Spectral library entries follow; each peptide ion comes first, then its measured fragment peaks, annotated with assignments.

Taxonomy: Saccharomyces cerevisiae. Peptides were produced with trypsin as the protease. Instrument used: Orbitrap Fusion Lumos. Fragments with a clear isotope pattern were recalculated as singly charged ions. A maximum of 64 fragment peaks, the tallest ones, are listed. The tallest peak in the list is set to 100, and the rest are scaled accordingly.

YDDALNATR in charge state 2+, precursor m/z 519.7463
187.072 1 int. DA
206.082 1
207.112 6
231.062 2 int. DD
233.092 17
251.102 25 a2
259.141 3 y2-NH3
262.071 1
276.167 4 y2
279.097 21 b2
299.062 1
299.171 1 int. ALN
302.098 7 int. DDA
330.177 2 y3-NH3
347.203 11 y3
376.116 2 b3-H2O
377.098 1
394.125 29 b3
411.505 1
415.184 2 int. DDAL
419.157 4
420.141 3
437.167 2 a4
444.221 6 y4-NH3
447.151 2 b4-H2O
461.247 40 y4
465.162 5 b4
472.214 2
532.240 1
533.228 2
557.305 2 y5-NH3
574.331 42 y5
628.340 1 y6-NH3
645.368 44 y6
652.046 1
672.140 1
742.386 2 y7-H2O
743.372 2 y7-NH3
760.395 100 y7
772.701 1
847.804 1
857.410 5 y8-H2O
858.402 1 y8-NH3
864.235 1
875.422 73 y8
885.401 2
Estimated confidence: 99%

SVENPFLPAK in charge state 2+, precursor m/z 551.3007
181.061 2
184.108 2 int. NP-CO
187.108 39 b2
198.088 3
199.072 3
201.124 3 y2-NH3
209.056 2
212.103 3 int. NP
216.098 4 int. EN-CO
217.134 5 int. PF-CO
218.150 6 y2
226.083 12 int. EN-H2O
227.067 2
229.119 3 int. VE
244.093 11 int. EN
245.129 7 int. PF
261.156 2
297.193 5 y3-H2O
298.141 2 b3-H2O
315.204 95 y3
316.151 10 b3
323.136 4
358.214 10 int. PFL
359.173 7 int. NPF
376.704 4
385.173 3
428.288 17 y4
430.194 3 b4
431.305 2
442.209 4
455.230 2
460.220 3
467.258 2
470.205 6
471.189 3
472.256 6 int. NPFL
488.215 9 int. ENPF
510.222 2 b5-NH3
526.304 3 int. PFLPA
540.211 3
541.808 8
573.306 2
575.357 7 y5
584.273 5
601.300 7
629.294 2
636.336 3
672.409 100 y6
710.388 2
786.452 30 y7
797.419 2
815.490 4
823.407 2
824.402 4
839.519 3
841.524 2
897.485 7 y8-H2O
898.473 4 y8-NH3
904.456 2
915.495 62 y8
926.464 6
1005.502 2
1025.530 3
1083.598 15
Estimated confidence: 99%

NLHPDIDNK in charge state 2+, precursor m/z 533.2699
183.113 4
188.130 3
200.139 22 a2
209.092 3
213.087 6 int. PD
226.119 13
228.134 5 b2
233.139 4
235.119 6 int. HP
244.129 7 y2-NH3
251.151 5 int. LH
261.156 42 y2
270.466 3
282.108 3
303.215 6
330.157 5
332.135 4
347.183 38 b3-H2O
348.167 8 b3-NH3
361.136 3
361.172 5
365.194 51 b3
376.184 7 y3
419.410 3
419.707 28 y7++
441.199 16 int. PDID
481.241 4
489.268 12 y4
515.752 4
516.244 4
524.758 7 prec-NH3++
556.228 4
560.250 7 b5-NH3
573.254 4
577.271 5 b5
578.259 14
587.258 3
604.294 6 y5
671.592 3
683.339 4 y6-H2O
684.322 9 y6-NH3
701.348 100 y6
805.385 16 b7
820.396 8 y7-H2O
838.406 21 y7
935.959 3
1003.231 6
1003.343 5
Estimated confidence: 99%